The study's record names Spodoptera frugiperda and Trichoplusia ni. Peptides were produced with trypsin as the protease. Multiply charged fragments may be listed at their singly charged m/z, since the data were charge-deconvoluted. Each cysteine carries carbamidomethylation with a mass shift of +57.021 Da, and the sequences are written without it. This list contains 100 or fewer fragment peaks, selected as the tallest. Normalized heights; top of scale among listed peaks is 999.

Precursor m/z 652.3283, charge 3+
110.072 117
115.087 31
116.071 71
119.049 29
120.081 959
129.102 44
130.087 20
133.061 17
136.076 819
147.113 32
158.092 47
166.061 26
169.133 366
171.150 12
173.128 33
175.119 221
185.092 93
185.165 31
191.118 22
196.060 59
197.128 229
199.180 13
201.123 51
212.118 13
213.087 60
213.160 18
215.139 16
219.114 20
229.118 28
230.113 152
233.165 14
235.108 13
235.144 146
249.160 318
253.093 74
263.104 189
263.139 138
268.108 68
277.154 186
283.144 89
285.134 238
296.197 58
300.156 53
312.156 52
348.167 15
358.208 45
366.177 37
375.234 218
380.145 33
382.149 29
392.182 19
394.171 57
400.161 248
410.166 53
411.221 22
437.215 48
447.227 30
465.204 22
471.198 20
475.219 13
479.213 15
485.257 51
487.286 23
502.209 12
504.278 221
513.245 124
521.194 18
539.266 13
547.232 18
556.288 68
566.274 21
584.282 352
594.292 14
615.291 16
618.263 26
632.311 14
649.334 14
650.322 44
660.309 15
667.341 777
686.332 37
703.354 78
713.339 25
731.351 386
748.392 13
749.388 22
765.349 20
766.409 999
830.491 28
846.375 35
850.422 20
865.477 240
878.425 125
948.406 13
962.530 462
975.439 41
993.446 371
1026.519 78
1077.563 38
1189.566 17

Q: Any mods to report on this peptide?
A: No, nothing to report.

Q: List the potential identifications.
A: FHDLAFFDPVVYESLR [firm]

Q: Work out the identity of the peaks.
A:
110.07 → immonium H
120.08 → immonium F
136.08 → immonium Y
158.09 → y1-NH3
169.13 → internal PV-CO
173.13 → internal SL-CO
175.12 → y1
185.09 → internal DP-CO
191.12 → internal AF-CO
197.13 → internal PV
201.12 → internal SL
213.09 → internal DP
219.11 → internal AF
229.12 → internal DL
235.11 → internal FD-CO
235.14 → internal VY-CO
253.09 → internal HD
263.10 → internal FD
263.14 → internal VY
285.13 → b2
296.20 → internal PVV
300.16 → internal DLA
312.16 → internal DPV
358.21 → y3-NH3
366.18 → b6^2+
375.23 → y3
380.15 → internal YES
382.15 → b3-H2O
392.18 → internal VYE
400.16 → b3
411.22 → internal DPVV
437.22 → internal HDLA
447.23 → internal DLAF
479.21 → internal VYES
504.28 → y4
513.25 → b4
556.29 → a5
566.27 → b5-H2O
584.28 → b5
649.33 → y5-H2O
667.34 → y5
703.35 → a6
713.34 → b6-H2O
731.35 → b6
748.39 → y6-H2O
749.39 → y6-NH3
766.41 → y6
850.42 → a7
865.48 → y7
878.43 → b7
962.53 → y8
975.44 → b8-H2O
993.45 → b8
1077.56 → y9
1189.57 → b10

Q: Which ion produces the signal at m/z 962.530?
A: m/z 962.530 is y8: the last 8 residues (PVVYESLR), charge 1+.